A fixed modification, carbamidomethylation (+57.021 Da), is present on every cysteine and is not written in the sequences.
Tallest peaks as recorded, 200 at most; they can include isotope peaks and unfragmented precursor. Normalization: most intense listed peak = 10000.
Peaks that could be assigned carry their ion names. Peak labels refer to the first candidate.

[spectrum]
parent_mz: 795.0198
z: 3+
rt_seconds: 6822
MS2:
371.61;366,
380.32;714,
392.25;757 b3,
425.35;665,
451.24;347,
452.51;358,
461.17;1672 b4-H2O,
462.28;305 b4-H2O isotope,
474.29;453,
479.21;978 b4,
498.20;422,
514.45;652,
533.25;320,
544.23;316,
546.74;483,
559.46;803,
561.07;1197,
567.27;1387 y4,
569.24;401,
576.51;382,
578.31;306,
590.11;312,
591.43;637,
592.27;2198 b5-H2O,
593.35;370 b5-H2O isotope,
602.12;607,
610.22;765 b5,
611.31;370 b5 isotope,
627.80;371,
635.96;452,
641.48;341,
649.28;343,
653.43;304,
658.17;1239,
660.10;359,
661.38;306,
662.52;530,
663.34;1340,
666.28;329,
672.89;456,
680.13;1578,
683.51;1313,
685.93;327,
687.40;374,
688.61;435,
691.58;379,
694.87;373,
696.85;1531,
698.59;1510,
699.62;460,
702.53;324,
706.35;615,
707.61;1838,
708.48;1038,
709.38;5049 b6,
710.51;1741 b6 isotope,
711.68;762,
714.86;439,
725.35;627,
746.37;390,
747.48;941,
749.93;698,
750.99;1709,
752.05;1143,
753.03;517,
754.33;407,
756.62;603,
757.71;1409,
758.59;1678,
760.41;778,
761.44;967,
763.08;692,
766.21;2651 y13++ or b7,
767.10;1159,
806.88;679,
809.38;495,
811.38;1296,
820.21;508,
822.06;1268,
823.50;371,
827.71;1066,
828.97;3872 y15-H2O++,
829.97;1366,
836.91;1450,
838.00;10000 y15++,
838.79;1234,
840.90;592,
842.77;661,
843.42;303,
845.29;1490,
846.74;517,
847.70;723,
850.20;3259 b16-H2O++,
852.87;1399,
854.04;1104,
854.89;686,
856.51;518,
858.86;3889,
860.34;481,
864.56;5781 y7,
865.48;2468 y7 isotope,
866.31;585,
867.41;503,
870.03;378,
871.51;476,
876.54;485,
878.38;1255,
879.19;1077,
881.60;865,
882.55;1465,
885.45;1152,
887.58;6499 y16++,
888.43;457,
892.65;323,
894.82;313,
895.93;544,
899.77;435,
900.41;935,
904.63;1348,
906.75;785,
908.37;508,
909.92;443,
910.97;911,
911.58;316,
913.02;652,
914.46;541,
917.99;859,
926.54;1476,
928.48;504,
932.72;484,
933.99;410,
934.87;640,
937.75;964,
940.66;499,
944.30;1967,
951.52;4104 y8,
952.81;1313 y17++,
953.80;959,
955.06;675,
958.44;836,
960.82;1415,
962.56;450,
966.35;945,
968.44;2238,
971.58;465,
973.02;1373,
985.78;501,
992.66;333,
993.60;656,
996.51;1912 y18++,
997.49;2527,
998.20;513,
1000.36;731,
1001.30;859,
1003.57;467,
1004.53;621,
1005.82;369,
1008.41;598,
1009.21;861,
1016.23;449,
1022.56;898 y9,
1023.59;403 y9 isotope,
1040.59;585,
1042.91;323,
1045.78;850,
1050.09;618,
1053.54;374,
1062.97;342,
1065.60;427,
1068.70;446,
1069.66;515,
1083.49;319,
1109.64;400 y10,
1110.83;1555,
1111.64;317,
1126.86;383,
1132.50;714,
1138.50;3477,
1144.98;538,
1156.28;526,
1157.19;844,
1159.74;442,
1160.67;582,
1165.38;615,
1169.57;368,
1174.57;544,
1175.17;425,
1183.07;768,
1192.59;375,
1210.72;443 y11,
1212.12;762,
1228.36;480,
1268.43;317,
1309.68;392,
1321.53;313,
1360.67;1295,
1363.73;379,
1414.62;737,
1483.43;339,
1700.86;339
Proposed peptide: (fo)-SYLSMVGSCCTSASPTVCFLK - 75%; S(fo)YLSMVGSCCTSASPTVCFLK - 10%
Protein: Vitamin D-binding protein (GC, P02774)
Protein positions: 181-201

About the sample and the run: The specimen is from Homo sapiens. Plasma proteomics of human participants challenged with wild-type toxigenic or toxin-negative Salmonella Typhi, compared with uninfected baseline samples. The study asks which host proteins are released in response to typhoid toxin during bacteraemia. Plasma immunodepleted of 14 abundant proteins (MARS-14), acetone precipitated, S-Trap trypsin digestion; nanoLC (125 min gradient, C18) on Orbitrap Elite, label-free quantification with MaxQuant. Enzyme used for proteolysis: trypsin. The mass spectrometer used was LTQ Orbitrap Elite, with CID as the fragmentation method. MS2 resolution: low (0.5 m/z tolerance).